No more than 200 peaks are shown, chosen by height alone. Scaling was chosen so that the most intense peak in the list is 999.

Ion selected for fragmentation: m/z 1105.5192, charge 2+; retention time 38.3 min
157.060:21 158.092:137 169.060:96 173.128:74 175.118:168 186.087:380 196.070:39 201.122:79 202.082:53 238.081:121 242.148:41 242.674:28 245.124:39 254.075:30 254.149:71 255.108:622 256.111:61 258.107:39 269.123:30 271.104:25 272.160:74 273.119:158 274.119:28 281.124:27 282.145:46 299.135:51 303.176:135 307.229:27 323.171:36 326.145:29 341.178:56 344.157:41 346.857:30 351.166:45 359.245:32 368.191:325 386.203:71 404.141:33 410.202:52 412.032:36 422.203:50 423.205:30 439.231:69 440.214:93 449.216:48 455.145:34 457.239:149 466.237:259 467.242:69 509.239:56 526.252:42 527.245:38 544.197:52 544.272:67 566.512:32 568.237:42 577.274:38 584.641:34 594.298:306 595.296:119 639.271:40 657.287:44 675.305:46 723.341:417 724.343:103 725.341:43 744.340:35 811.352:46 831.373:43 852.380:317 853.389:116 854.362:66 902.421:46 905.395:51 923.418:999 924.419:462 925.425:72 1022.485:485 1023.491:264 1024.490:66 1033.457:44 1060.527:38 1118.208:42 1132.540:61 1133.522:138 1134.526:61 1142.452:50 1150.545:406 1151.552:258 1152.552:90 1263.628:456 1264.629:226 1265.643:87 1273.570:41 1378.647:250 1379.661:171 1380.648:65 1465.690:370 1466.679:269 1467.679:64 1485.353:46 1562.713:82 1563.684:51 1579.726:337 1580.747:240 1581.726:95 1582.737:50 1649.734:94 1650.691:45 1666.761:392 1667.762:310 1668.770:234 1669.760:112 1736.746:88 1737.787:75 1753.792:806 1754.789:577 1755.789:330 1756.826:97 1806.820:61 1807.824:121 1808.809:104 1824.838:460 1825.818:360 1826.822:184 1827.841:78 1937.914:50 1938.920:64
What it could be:
- NASLASSNSDLQVAEEQYQR | confident
Mods: none; Chemical formula: C90H144N28O37; Bond coverage: 18 of 19; Measured neutral mass: 2209.024 Da
Peak assignments: 158.092: a2+, 169.060: b2-NH3+, 173.128: int. SL-CO, 175.118: y1+, 186.087: b2+, 201.122: int. SL, 202.082: int. SN, 242.148: int. LQ, 245.124: a3+, 254.149: int. ASL-H2O, 255.108: b3-H2O+, 256.111: b3-H2O+ isotope, 258.107: int. EQ, 272.160: int. ASL, 273.119: b3+, 274.119: b3+ isotope, 303.176: y2+, 368.191: b4-H2O+, 386.203: b4+, 404.141: int. SNSD, 439.231: b5-H2O+, 440.214: b5-NH3+, 449.216: y3-NH3+, 457.239: b5+, 466.237: y3+, 467.242: y3+ isotope, 527.245: b6-NH3+, 544.272: b6+, 577.274: y4-NH3+, 594.298: y4+, 595.296: y4+ isotope, 723.341: y5+, 724.343: y5+ isotope, 725.341: y5+ 2nd isotope, 852.380: y6+, 853.389: y6+ isotope, 923.418: y7+, 924.419: y7+ isotope, 925.425: y7+ 2nd isotope, 1022.485: y8+, 1023.491: y8+ isotope, 1024.490: y8+ 2nd isotope, 1132.540: y9-H2O+, 1133.522: y9-NH3+, 1134.526: y9-NH3+ isotope, 1150.545: y9+, 1151.552: y9+ isotope, 1152.552: y9+ 2nd isotope, 1263.628: y10+, 1264.629: y10+ isotope, 1265.643: y10+ 2nd isotope, 1378.647: y11+, 1379.661: y11+ isotope, 1465.690: y12+, 1562.713: y13-NH3+, 1579.726: y13+, 1649.734: y14-NH3+, 1666.761: y14+, 1667.762: y14+ isotope, 1668.770: y14+ 2nd isotope, 1669.760: y14+ 3rd isotope, 1753.792: y15+, 1754.789: y15+ isotope, 1755.789: y15+ 2nd isotope, 1806.820: y16-H2O+, 1807.824: y16-H2O+ isotope, 1824.838: y16+, 1937.914: y17+, 1938.920: y17+ isotope

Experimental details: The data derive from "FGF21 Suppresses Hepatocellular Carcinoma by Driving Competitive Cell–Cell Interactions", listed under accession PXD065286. The sample originates from Canis lupus familiaris. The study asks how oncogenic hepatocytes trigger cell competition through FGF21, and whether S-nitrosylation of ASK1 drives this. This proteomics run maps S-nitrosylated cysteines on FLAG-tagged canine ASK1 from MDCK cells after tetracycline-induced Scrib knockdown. Recorded for this sample: strain: MDCK; material: cells; genotype: FLAG-tagged ASK1 stable expression with tetracycline-inducible Scrib shRNA; extract: biotin switch, anti-FLAG immunoprecipitation of ASK1, trypsin digest. Proteins were proteolysed with trypsin. Spectra were acquired on Q Exactive.